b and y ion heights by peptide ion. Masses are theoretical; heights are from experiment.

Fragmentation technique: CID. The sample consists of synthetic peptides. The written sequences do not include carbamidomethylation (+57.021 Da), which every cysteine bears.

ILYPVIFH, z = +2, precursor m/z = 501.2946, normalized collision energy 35
227.175	440	b2
303.145	10	y2
306.679	20	y5++
388.211	460	y6++
390.239	290	b3
416.229	20	y3
515.298	20	y4
612.350	709	y5
775.414	999	y6
888.498	30	y7

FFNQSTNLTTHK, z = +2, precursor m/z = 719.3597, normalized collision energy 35
284.172	70	y2
295.144	150	b2
385.219	160	y3
409.187	100	b3
451.241	20	y8++
486.267	350	y4
515.270	30	y9++
537.246	170	b4
572.291	989	y10++
599.351	150	y5
624.278	110	b5
646.307	220	b11++
725.325	10	b6
814.442	460	y7
839.368	30	b7
901.474	999	y8
952.452	130	b8
1029.532	280	y9
1053.500	50	b9
1143.575	440	y10
1154.548	30	b10
1291.607	120	b11

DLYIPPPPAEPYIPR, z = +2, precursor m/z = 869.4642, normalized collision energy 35
272.172	10	y2
392.182	60	b3
505.266	50	b4
520.282	60	y9++
568.809	40	y10++
602.318	10	b5
617.335	999	y11++
645.372	40	y5
673.877	60	y12++
699.371	10	b6
755.409	30	y13++
774.414	40	y6
796.424	20	b7
811.951	130	y14++
845.452	50	y7
942.504	30	y8
964.514	10	b9
1039.557	40	y9
1093.556	10	b10
1136.610	40	y10
1233.663	260	y11
1466.757	10	b13

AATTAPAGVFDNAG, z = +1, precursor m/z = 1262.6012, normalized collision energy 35
523.215	20	y5
584.304	10	b7
679.305	30	y7
740.394	70	b9
847.394	999	y9
887.462	40	b10
918.432	200	y10
1002.489	70	b11
1019.479	80	y11
1116.532	150	b12
1120.527	120	y12
1187.569	300	b13